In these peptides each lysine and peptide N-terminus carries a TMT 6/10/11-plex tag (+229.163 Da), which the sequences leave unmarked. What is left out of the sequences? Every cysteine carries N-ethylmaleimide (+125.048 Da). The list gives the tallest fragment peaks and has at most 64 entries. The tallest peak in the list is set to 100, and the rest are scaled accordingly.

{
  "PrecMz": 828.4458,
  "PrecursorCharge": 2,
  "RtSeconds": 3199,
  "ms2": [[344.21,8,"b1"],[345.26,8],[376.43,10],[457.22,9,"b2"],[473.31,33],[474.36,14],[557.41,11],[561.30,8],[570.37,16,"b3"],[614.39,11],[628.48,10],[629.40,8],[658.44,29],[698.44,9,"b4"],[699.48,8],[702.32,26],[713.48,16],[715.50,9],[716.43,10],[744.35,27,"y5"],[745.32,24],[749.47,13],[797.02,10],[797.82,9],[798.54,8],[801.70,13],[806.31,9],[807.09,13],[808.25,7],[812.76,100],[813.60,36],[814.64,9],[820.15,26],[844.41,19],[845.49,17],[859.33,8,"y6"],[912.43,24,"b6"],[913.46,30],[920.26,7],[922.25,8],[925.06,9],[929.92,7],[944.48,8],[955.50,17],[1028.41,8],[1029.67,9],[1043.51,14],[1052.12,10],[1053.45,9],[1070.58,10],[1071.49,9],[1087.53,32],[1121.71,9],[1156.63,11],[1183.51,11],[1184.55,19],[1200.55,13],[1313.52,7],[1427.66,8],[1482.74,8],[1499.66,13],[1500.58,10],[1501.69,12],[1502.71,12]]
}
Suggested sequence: NLLQVDQNCVR
P(correct): 90%
Monoisotopic mass: 1654.8664 Da
Intensity explained: 11%
Bond coverage: 6 of 10
Measured neutral mass: 1654.877 Da
Order not shown by the fragments: Q7-R11

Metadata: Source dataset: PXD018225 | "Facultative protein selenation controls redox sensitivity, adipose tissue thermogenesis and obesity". Origin (species): Mus musculus. Enzyme used for proteolysis: trypsin. The instrument was LTQ Orbitrap Velos, and the fragmentation method was CID. Fragment masses are of low resolution, good to about 0.5 m/z.